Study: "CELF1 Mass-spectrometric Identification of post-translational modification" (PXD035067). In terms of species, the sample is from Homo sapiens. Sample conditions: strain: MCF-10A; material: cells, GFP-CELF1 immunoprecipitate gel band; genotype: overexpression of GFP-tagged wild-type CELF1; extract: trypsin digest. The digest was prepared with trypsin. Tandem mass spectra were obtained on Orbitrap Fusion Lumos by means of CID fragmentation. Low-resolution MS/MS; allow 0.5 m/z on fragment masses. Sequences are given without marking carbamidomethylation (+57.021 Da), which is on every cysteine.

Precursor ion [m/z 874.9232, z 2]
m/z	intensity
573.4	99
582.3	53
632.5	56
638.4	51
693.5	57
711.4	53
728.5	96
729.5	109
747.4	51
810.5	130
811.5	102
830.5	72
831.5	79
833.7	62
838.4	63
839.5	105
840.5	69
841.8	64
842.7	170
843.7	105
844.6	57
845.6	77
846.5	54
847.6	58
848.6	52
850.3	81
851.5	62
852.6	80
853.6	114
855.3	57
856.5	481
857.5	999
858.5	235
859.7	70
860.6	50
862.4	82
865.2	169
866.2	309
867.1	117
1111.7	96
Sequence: NGTLDHPDQPDLDAIK (60%)
Precursor neutral mass: 1747.832 Da
Interpreted peaks: p-H2O++ = 866.2, y10 = 1111.7, b8 = 850.3, b6 = 638.4